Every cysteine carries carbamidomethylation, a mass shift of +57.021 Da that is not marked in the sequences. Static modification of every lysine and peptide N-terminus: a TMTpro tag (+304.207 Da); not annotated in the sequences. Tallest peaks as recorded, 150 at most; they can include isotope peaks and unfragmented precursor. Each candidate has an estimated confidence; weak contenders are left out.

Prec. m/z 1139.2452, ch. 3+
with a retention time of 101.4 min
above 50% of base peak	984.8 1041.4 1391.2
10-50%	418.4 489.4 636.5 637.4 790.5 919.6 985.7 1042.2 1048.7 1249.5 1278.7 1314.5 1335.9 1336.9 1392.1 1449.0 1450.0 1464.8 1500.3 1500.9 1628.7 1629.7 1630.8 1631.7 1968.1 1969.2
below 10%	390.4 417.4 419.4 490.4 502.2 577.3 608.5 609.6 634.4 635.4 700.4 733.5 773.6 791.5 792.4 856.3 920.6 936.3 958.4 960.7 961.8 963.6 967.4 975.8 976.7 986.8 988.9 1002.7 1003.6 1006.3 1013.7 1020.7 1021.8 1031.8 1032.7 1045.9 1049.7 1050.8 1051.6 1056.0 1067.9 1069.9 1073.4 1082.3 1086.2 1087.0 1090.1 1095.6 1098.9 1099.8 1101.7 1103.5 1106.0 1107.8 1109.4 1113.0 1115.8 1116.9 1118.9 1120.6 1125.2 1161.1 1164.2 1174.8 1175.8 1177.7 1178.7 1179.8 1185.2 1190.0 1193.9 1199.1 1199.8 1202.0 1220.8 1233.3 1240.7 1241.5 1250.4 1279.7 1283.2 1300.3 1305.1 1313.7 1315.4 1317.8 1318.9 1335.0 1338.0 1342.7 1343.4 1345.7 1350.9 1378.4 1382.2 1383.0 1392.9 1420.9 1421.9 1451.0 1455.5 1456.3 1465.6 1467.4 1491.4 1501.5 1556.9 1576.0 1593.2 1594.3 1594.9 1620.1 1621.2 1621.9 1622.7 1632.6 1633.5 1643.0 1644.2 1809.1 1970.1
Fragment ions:
417.4 → y5
577.3 → y6 +C
634.4 → y7 +G
733.5 → y8 +V
790.5 → y9 +G
1048.7 → y11 +EE
1177.7 → y12 +E
1278.7 → y13 +T
1968.1 → y16 +PCK
984.8 → y16 2+
1041.4 → y17 2+ +I
1098.9 → y18 2+ +D
418.4 → b1 +L
489.4 → b2 +A
636.5 → b3 +F
919.6 → b6 +PGE
1020.7 → b7 +T
1220.8 → b9 +LS
1335.9 → b10 +D
1449.0 → b11 +I
1069.9 → b14 2+ +PCK
1002.7 → b7-H2O
1115.8 → b8-H2O
1317.8 → b10-H2O
608.5 → a3
1249.5 → b17 2+ or y21 2+
419.4 → b1 13C
490.4 → b2 13C
637.4 → b3 13C
791.5 → y9 13C
920.6 → b6 13C
1003.6 → b7-H2O 13C
1021.8 → b7 13C
1049.7 → y11 13C
1116.9 → b8-H2O 13C
1279.7 → y13 13C
1318.9 → b10-H2O 13C
1336.9 → b10 13C
1450.0 → b11 13C
1969.2 → y16 13C
First choice: LAFPGETLSDIPCKTEEEGVGCGGAGR (confidence 99%)
Mods: only the fixed ones | Calculated mass: 3414.7045 Da | Error: +2.7 ppm | Share of listed intensity explained: 44% | Bond coverage: 16 of 26 | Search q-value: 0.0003 | Neutral mass: 3414.714 Da

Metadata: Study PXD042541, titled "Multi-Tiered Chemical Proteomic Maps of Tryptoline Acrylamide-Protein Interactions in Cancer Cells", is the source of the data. The sample comes from Homo sapiens. Experimental condition: strain: Ramos; material: cells. The protein sample was treated with trypsin for digestion. Fragmentation | CID. Expect fragment mass errors of up to 0.5 m/z.